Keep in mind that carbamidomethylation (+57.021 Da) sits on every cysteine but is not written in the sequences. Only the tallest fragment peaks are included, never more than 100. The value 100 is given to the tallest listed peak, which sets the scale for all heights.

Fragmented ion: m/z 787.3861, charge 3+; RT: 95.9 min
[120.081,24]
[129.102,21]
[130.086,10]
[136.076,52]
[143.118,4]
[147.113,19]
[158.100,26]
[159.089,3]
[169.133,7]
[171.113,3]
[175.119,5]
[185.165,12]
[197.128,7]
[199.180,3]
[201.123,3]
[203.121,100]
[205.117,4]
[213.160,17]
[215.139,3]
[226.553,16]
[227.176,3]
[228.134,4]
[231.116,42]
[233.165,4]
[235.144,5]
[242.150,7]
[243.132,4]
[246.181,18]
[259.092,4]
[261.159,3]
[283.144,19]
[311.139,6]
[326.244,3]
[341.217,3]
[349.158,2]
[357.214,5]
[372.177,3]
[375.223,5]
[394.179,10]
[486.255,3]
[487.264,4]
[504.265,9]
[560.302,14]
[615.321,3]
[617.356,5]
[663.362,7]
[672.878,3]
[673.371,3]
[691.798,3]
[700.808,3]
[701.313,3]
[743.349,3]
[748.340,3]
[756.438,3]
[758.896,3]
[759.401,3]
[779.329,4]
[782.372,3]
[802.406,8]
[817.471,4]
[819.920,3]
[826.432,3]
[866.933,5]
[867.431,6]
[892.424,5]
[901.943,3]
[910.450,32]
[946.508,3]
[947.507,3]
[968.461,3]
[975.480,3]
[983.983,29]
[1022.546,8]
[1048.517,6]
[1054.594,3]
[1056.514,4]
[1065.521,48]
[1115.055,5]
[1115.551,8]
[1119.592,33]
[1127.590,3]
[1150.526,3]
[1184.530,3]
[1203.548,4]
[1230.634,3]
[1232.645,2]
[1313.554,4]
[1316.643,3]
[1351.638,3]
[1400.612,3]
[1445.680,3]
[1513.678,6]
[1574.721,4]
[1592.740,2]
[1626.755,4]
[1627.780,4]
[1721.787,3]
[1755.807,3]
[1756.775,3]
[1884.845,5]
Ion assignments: 147.11 y1 +K, 246.18 y2 +V, 375.22 y3 +E, 504.27 y4 +E, 617.36 y5 +I, 817.47 y7 +SL, 946.51 y8 +E, 672.88 y11++ +REL, 758.90 y13++ +GD, 802.41 y14++ +S, 866.93 y15++ +E, 910.45 y16++ +S, 983.98 y17++ +F, 1065.52 y18++ +Y, 1115.06 y19++ +V, 231.12 b2 +MV, 394.18 b3 +Y, 129.10 y1-H2O, 130.09 y1-NH3, 357.21 y3-H2O, 486.26 y4-H2O, 901.94 y16-NH3++, 975.48 y17-NH3++, 1056.51 y18-H2O++, 203.12 a2, 199.18 internal LI-CO, 201.12 internal SL, 215.14 internal EL-CO, 227.18 internal LI, 243.13 internal EL, 259.09 internal EE, 283.14 internal YF-CO, 311.14 internal YF, 372.18 internal ELE, 120.08 imm F, 136.08 imm Y, 759.40 y13++ iso1, 867.43 y15++ iso1, 947.51 y8 iso1, 1115.55 y19++ iso1
Candidate sequences:
- MVYFSESGDRELESLIEEVK [fairly high]
PTMs: none
Monoisotopic mass: 2359.1253 Da
Backbone bonds with an ion: 15 of 19
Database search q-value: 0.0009
Neutral mass: 2359.136 Da
Probably mixed in: AVGIVANQPNYLAGVLDIDSSDK [z=3] - 171.11 b2, 228.13 b3, 341.22 b4, 892.42 y8, 1048.52 y10, 1127.59 b11, 1232.65 y12

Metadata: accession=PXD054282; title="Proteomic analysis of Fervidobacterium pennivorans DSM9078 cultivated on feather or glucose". The sample originates from Fervidobacterium pennivorans DSM 9078. The sample: strain: DSM 9078; genome: CP003260. For digestion, trypsin was used. Data were collected on Orbitrap Exploris 480.